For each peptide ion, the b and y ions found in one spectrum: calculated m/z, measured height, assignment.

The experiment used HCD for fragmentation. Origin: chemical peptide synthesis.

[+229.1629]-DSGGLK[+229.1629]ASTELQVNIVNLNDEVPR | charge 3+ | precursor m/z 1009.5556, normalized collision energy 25
<pre>
872.996 (I=100) "b13++"
823.462 (I=80) "b12++"
986.559 (I=80) "b15++"
1036.094 (I=57) "b16++"
1055.548 (I=51) "y9"
930.017 (I=46) "b14++"
956.480 (I=46) "y8"
1282.675 (I=46) "y11"
500.283 (I=37) "y4"
702.890 (I=37) "b10++"
759.432 (I=37) "b11++"
1264.192 (I=37) "b20++"
272.172 (I=31) "y2"
1378.248 (I=26) "b22++"
1149.657 (I=23) "b18++"
1093.115 (I=20) "b17++"
1328.713 (I=20) "b21++"
1381.743 (I=20) "y12"
345.197 (I=17) "b1"
371.240 (I=17) "y3"
729.353 (I=17) "y6"
1168.632 (I=14) "y10"
1341.735 (I=14) "y23++"
842.437 (I=11) "y7"
508.811 (I=9) "b6++"
544.329 (I=9) "b7++"
587.845 (I=9) "b8++"
638.369 (I=9) "b9++"
1509.802 (I=9) "y13"
615.310 (I=6) "y5"
1206.679 (I=6) "b19++"
1622.886 (I=6) "y14"
175.119 (I=3) "y1"
1298.219 (I=3) "y22++"
1426.774 (I=3) "b23++"
1517.858 (I=3) "b11"
</pre>

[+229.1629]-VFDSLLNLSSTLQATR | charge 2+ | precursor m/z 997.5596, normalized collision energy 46
<pre>
591.334 (I=100) "b3"
678.366 (I=64) "b4"
329.239 (I=63) "b1"
791.450 (I=55) "b5"
175.119 (I=48) "y1"
904.534 (I=21) "b6"
476.307 (I=18) "b2"
1018.577 (I=18) "b7"
347.204 (I=10) "y3"
276.167 (I=9) "y2"
588.346 (I=9) "y5"
475.262 (I=8) "y4"
863.458 (I=7) "y8"
1403.785 (I=7) "y13"
689.394 (I=5) "y6"
776.426 (I=5) "y7"
976.542 (I=5) "y9"
1090.585 (I=5) "y10"
1203.669 (I=4) "y11"
1131.661 (I=2) "b8"
1316.753 (I=2) "y12"
1518.812 (I=1) "y14"
1665.881 (I=1) "y15"
</pre>

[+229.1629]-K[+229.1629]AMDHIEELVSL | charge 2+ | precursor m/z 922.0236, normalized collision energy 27
<pre>
763.426 (I=100) "b9++"
812.960 (I=79) "b10++"
706.884 (I=66) "b8++"
856.476 (I=21) "b11++"
642.363 (I=17) "b7++"
577.841 (I=12) "b6++"
904.533 (I=11) "b4"
939.515 (I=3) "y8"
110.071 (I=2) "imm. H"
1041.592 (I=2) "b5"
1154.676 (I=2) "b6"
219.134 (I=1) "y2"
587.428 (I=1) "b1"
</pre>

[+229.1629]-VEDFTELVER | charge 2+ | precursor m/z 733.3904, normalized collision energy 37
<pre>
175.119 (I=100) "y1"
950.467 (I=82) "b6"
573.308 (I=74) "b3"
893.473 (I=67) "y7"
516.314 (I=38) "y4"
1063.551 (I=35) "b7"
329.239 (I=32) "b1"
1137.542 (I=28) "y9"
720.377 (I=24) "b4"
821.424 (I=24) "b5"
458.281 (I=22) "b2"
1008.500 (I=19) "y8"
1291.662 (I=16) "b9"
304.162 (I=10) "y2"
1162.619 (I=10) "b8"
746.404 (I=8) "y6"
403.230 (I=7) "y3"
645.357 (I=6) "y5"
</pre>

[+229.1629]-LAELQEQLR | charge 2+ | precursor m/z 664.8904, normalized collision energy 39
<pre>
543.334 (I=100) "b3"
175.119 (I=90) "y1"
986.527 (I=80) "y8"
656.418 (I=73) "b4"
343.254 (I=66) "b1"
784.477 (I=60) "b5"
913.519 (I=51) "b6"
416.262 (I=47) "y3"
786.447 (I=42) "y6"
414.291 (I=34) "b2"
1041.578 (I=34) "b7"
915.489 (I=21) "y7"
1154.662 (I=20) "b8"
288.203 (I=14) "y2"
673.363 (I=14) "y5"
545.304 (I=11) "y4"
</pre>

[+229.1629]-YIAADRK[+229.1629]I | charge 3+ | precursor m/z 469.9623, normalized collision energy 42
<pre>
393.234 (I=100) "b1"
506.318 (I=84) "b2"
577.355 (I=70) "b3"
323.234 (I=59) "y3++"
489.360 (I=49) "y2"
763.419 (I=33) "b5"
508.327 (I=21) "y7++"
648.392 (I=21) "b4"
451.785 (I=17) "y6++"
460.264 (I=15) "b6++"
902.562 (I=11) "y6"
132.102 (I=7) "y1"
645.461 (I=5) "y3"
1015.646 (I=5) "y7"
919.520 (I=4) "b6"
380.748 (I=3) "y4++"
831.525 (I=3) "y5"
</pre>

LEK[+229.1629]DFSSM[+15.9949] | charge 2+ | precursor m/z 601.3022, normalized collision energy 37
<pre>
715.419 (I=100) "b4"
166.053 (I=91) "y1"
253.085 (I=55) "y2"
862.487 (I=31) "b5"
949.519 (I=26) "b6"
600.392 (I=13) "b3"
518.779 (I=11) "b7++"
243.134 (I=10) "b2"
1036.551 (I=9) "b7"
340.117 (I=8) "y3"
959.471 (I=4) "y6"
358.213 (I=3) "b4++"
</pre>